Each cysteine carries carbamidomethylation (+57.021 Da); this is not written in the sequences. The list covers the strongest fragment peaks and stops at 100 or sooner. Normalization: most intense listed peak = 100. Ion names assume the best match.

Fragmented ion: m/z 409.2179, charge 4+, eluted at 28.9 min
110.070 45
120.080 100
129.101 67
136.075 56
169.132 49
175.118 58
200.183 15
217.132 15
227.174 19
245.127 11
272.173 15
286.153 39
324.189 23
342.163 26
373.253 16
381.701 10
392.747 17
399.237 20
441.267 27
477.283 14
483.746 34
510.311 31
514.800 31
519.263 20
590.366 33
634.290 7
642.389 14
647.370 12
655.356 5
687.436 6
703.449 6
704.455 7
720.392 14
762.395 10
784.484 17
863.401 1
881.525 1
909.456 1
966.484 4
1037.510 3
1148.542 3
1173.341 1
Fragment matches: 110.070 Imm-H, 120.080 Imm-F, 175.118 y1, 286.153 b2, 324.189 y5²⁺, 373.253 y3, 381.701 y6²⁺, 399.237 b3, 483.746 y8²⁺, 510.311 y4, 519.263 y9²⁺, 647.370 y5, 762.395 y6, 909.456 y7, 966.484 y8
Ranked matches:
#1 VWLPTAGFDHHVVR [secure, 99%]
Theoretical neutral mass: 1632.8525 Da
Mass error: -6.1 ppm
Share of listed intensity explained: 47%
From protein: Phosphatidylinositol 4-kinase beta (PI4KB, Q9UBF8)
Residues: 367-380
Organism: Homo sapiens
Observed mass: 1632.842 Da
Stretches of unproven order: V1-W2, P4-T5

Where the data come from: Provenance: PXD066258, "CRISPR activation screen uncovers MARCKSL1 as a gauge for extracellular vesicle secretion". The sample derives from Homo sapiens. The proteins underwent trypsin digestion. Fragmentation technique: HCD.